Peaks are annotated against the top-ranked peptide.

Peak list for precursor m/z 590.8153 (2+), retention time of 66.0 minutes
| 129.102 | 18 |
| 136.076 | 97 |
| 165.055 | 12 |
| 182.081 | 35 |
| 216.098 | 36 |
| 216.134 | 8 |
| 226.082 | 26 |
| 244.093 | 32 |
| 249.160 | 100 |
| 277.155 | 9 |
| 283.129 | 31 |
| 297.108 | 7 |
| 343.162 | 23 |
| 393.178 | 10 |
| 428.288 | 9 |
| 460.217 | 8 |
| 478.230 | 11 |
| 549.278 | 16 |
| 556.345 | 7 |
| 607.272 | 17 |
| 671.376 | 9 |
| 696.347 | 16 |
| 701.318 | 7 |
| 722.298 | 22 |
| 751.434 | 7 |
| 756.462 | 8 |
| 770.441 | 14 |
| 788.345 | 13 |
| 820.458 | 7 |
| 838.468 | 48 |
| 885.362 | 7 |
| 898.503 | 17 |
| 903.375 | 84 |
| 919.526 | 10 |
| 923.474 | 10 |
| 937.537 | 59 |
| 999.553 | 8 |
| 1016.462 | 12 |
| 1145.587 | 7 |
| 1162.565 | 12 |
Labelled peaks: 182.081: y1 +Y, 283.129: y2 +T, 751.434: y6, 838.468: y7 +S, 937.537: y8 +V, 244.093: b2 +NE, 343.162: b3 +V, 671.376: b6 +SKI, 770.441: b7 +V, 898.503: b8 +Q, 999.553: b9 +T, 393.178: y3-H2O, 820.458: y7-H2O, 919.526: y8-H2O, 226.082: b2-H2O, 216.098: a2, 216.134: internal-SK, 428.288: internal-VSKI, 136.076: Imm-Y
Assignment: NEVSKIVQTY (0.99)
Calculated monoisotopic mass: 1179.6136 Da; Precursor error: +2.1 ppm; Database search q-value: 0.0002; Source protein: Alpha-actinin-1 (ACTN1, P12814); Protein's organism: Homo sapiens; Residues the ladder does not order: N1-E2, K5-I6
Further peaks fit a co-eluting peptide: YIDSKFEDY [z=2] - 277.155: b2, 297.108: y2, 701.318: y5, 788.345: y6, 903.375: y7, 1016.462: y8

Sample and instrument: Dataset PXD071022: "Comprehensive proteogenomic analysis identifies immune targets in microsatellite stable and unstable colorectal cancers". In terms of species, the sample is from Homo sapiens. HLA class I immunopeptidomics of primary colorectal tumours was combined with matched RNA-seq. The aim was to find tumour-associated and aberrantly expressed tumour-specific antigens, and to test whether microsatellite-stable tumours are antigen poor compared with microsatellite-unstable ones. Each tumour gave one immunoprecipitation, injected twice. The workflow contained no protease digestion step. Spectra from Orbitrap Ascend.